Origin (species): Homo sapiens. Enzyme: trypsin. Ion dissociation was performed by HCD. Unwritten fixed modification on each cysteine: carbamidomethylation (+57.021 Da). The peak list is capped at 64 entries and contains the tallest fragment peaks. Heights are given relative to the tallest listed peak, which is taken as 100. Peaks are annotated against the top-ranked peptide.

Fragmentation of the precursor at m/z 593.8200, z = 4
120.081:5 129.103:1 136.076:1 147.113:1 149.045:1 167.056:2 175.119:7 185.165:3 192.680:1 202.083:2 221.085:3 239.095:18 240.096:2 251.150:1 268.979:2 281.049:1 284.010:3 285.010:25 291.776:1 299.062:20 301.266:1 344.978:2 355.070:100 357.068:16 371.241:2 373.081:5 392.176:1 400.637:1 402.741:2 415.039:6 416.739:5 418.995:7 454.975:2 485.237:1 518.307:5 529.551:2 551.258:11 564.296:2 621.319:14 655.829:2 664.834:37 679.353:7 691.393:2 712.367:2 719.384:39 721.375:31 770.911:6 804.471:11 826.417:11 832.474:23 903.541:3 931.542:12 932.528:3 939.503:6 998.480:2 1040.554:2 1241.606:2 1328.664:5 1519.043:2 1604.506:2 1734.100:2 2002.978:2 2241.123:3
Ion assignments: 719.384 is b6; 664.834 is y13 2+; 721.375 is y14 2+; 832.474 is b7; 621.319 is y12 2+; 931.542 is b8; 551.258 is y5; 826.417 is y7; 804.471 is a7; 175.119 is y1; 679.353 is y6; 939.503 is y8; 770.911 is y15 2+; 120.081 is F immonium; 416.739 is b7 2+; 1328.664 is y13; 518.307 is b4; 903.541 is a8; 712.367 is y14-H2O 2+; 1040.554 is y9; 564.296 is y10 2+; 691.393 is a6; 202.083 is int. SN; 655.829 is y13-H2O 2+; 371.241 is b3
Match: RTLFSNIVLSGGSTLFKGFGDR (prob. 90%)
Modifications: none | Elemental formula: C107H170N30O31 | Theoretical neutral mass: 2371.2648 Da | Error: -5.9 ppm | Explained intensity: 50% | Source protein: Alpha-centractin (ACTR1A, P61163) | Position in protein: 292-313 | Protein's organism: Homo sapiens